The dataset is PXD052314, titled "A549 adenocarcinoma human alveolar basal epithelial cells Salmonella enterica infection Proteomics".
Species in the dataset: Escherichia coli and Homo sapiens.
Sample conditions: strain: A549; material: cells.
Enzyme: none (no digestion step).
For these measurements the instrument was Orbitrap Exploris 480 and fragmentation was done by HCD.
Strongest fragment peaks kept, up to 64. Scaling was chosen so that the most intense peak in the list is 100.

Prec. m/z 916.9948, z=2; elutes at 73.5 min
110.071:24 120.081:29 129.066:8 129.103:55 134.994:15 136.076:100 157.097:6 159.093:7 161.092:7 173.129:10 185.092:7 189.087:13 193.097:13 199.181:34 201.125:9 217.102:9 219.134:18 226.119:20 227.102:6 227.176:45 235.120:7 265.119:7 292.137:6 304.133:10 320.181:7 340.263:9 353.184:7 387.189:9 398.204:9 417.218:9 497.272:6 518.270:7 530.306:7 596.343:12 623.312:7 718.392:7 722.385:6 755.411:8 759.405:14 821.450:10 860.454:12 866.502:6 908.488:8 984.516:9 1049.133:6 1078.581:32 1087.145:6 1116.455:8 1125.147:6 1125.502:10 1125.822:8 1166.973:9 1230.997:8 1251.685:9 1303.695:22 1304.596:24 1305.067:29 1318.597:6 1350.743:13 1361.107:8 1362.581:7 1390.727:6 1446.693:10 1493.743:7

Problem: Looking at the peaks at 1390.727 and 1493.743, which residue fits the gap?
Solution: The residue matching the gap of 103.016 is cysteine (C), residue mass 103.009.

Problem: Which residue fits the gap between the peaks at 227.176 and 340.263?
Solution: Peak-to-peak difference 113.087; matches leucine or isoleucine (L/I), residue mass 113.084.

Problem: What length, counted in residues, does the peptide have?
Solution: Residues: 17.

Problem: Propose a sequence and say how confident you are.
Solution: LLLCSPQPDGKVVYTSL
Match probability: 99%

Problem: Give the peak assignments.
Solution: imm Y = 136.08, SP-CO internal = 157.10, TS-CO internal = 161.09, SP internal = 185.09, TS internal = 189.09, a2 = 199.18, y2-H2O = 201.13, LC internal = 217.10, y2 = 219.13, PQ internal = 226.12, b2 = 227.18, YT internal = 265.12, LCS internal = 304.13, y3 = 320.18, b3 = 340.26, PDGK internal = 398.20, LLCS internal = 417.22, PDGKV internal = 497.27, b5 = 530.31, PDGKVV internal = 596.34, b7 = 755.41, y16(2+) = 860.45, y8 = 866.50, precursor-NH3(2+) = 908.49, y10 = 1078.58, b12 = 1251.69, y12 = 1303.70, b13 = 1350.74, y13 = 1390.73, y14 = 1493.74